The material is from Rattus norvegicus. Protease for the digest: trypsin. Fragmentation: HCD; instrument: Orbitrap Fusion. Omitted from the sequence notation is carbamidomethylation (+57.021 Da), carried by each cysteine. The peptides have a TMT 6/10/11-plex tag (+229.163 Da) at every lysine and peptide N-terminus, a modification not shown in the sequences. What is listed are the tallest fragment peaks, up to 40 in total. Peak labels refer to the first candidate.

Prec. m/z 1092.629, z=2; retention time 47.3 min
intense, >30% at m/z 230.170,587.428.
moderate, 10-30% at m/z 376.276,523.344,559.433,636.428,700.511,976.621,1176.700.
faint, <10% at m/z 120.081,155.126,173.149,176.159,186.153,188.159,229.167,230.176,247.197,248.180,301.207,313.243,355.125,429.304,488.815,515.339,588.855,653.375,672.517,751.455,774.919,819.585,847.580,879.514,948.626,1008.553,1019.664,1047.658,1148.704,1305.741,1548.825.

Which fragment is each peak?
376.28 is y1 +K, 523.34 is y2 +F, 636.43 is y3 +L, 751.46 is y4 +D, 879.51 is y5 +Q, 1008.55 is y6 +E, 587.43 is b1 +K, 700.51 is b2 +L, 847.58 is b3 +F, 976.62 is b4 +E, 1047.66 is b5 +A, 1176.70 is b6 +E, 588.86 is b6^2, 1305.74 is b7 +E, 653.38 is b7^2, 1548.83 is b9 +QD, 774.92 is b9^2, 559.43 is a1, 672.52 is a2, 819.59 is a3, 948.63 is a4, 1019.66 is a5, 1148.70 is a6, 120.08 is immonium F, 230.17 is cleaved tag

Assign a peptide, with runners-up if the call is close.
{"KLFEAEEQDLFK": 0.99}